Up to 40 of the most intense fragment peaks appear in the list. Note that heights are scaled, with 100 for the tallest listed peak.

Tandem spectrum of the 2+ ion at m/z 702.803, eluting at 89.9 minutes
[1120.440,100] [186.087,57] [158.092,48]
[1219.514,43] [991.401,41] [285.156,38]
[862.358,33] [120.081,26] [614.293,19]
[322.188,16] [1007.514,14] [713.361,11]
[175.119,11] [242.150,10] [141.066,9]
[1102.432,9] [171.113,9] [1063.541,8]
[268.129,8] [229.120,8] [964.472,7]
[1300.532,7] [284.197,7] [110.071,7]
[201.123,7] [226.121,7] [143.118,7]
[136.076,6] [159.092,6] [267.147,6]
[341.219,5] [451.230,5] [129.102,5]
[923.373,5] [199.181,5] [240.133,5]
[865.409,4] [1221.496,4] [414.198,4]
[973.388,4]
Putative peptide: NAVEEC(mmts)VYEFR
Confidence: 99%
Modifications: methylthio (MMTS) blocking on C6 | Elemental formula: C60H89N15O20S2 | Intensity explained: 82% | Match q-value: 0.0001 | Neutral mass: 1403.591 Da | Residues whose order the peaks leave open: N1-A2
Identified fragments: 175.119 = y1, 322.188 = y2, 451.230 = y3, 614.293 = y4, 713.361 = y5, 862.358 = y6, 991.401 = y7, 1120.440 = y8, 1219.514 = y9, 186.087 = b2, 285.156 = b3, 414.198 = b4, 973.388 = y7-H2O, 1102.432 = y8-H2O, 267.147 = b3-H2O, 268.129 = b3-NH3, 158.092 = a2, 143.118 = internal AV-CO, 171.113 = internal AV, 201.123 = internal VE-CO, 229.120 = internal VE, 120.081 = Imm-F, 136.076 = Imm-Y

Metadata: The sample originates from Rattus norvegicus. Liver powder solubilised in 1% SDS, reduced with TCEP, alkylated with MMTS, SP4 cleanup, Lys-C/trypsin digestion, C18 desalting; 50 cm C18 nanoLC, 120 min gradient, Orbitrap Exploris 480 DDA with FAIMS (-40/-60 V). Experimental condition: strain: BXH6 recombinant inbred; material: liver; genotype: Tuft1 nonsense mutant. The digesting enzyme was trypsin. Spectra were recorded on Orbitrap Exploris 480 using HCD fragmentation.